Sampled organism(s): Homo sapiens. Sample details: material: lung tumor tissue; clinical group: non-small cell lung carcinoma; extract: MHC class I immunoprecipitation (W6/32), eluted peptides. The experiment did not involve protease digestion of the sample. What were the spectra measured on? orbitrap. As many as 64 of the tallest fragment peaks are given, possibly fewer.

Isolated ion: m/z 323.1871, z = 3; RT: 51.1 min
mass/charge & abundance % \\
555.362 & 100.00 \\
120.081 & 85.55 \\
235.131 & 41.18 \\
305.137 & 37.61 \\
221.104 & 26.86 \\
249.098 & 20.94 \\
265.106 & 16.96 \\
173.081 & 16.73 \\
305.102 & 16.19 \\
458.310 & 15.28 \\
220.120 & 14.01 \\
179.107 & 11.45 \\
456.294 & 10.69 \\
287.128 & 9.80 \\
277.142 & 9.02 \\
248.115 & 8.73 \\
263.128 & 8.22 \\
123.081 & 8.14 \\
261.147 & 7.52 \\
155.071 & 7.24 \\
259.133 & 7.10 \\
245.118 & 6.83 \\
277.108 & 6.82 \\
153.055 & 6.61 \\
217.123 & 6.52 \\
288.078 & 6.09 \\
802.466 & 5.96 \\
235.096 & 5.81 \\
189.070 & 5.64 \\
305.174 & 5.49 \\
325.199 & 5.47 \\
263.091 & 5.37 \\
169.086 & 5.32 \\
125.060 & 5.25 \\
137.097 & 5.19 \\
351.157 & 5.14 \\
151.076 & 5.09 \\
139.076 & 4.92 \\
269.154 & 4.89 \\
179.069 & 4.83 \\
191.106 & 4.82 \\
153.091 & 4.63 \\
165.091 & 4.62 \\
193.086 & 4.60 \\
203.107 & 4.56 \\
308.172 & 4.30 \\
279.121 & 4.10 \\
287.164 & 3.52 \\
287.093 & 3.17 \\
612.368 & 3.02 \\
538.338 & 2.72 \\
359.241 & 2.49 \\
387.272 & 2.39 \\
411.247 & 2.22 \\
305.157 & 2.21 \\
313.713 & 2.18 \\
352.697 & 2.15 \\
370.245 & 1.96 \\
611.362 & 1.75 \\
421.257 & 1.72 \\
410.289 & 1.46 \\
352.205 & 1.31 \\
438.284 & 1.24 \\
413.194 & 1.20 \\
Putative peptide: FQHPARLV 0.90
Modifications: none | Formula: C45H70N14O10 | Calculated mass: 966.5399 Da | Precursor error: -0.5 ppm | Bond coverage: 3 of 7 | Species: Homo sapiens | Measured neutral mass: 966.539 Da | Stretches of unproven order: F1-H3, R6-V8
Fragment annotation: imm. F 120.081 | internal PAR 325.199 | y3-NH3 370.245 | y3 387.272 | b3 413.194 | internal PARL 438.284 | y4 458.310 | y5-NH3 538.338 | y5 555.362